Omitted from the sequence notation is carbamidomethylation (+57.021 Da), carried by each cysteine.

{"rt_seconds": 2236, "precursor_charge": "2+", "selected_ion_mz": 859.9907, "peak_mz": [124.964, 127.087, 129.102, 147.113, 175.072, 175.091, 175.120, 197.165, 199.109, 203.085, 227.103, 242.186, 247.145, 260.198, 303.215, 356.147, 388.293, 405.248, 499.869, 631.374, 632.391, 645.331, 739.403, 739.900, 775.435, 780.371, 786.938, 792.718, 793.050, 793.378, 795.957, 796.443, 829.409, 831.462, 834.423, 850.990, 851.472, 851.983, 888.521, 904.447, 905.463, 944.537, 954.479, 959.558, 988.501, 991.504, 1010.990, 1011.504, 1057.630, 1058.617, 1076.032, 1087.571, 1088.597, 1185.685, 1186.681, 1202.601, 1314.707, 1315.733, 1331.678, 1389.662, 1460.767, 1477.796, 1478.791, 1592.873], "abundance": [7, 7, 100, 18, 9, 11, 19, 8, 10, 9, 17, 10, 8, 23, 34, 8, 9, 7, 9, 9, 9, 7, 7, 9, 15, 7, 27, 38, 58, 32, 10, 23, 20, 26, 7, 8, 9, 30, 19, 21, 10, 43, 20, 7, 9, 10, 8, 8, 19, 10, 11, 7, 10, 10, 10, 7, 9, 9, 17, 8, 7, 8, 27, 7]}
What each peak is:
| m/z | ion |
|---|---|
| 129.102 | y1-H2O |
| 147.113 | y1 |
| 242.186 | b2 |
| 260.198 | y2 |
| 388.293 | y3 |
| 405.248 | b3 |
| 631.374 | y5 |
| 645.331 | b5-NH3 |
| 739.403 | y12 2+ |
| 739.900 | y12 2+ isotope |
| 775.435 | b6 |
| 786.938 | b13 2+ |
| 831.462 | y7 |
| 850.990 | precursor-H2O 2+ |
| 851.472 | precursor-NH3 2+ |
| 888.521 | b7 |
| 944.537 | y8 |
| 959.558 | b8 |
| 1057.630 | y9 |
| 1088.597 | b9 |
| 1185.685 | y10 |
| 1186.681 | y10 isotope |
| 1314.707 | y11 |
| 1331.678 | b11 |
| 1460.767 | y12-NH3 |
| 1477.796 | y12 |
ID: KLYEQILAENEKLK
P(correct): 0.99
Formula: C78H131N19O24
Calculated monoisotopic mass: 1717.9614 Da
Error: +3.1 ppm
Explained intensity: 44%
Protein match: Protein phosphatase 1 regulatory subunit 12A (PPP1R12A, O14974)
Species: Homo sapiens
Precursor neutral mass: 1717.967 Da
Order not fixed by the main ion series: K1-L2, N10-E11

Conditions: The material is from Homo sapiens. Conditions of this sample: strain: HEK293T; medium: DMEM with 10% fetal calf serum and 2 mM glutamine; method: Q Exactive, HCD, label-free. Proteolysis: trypsin. How were the ions fragmented? By HCD.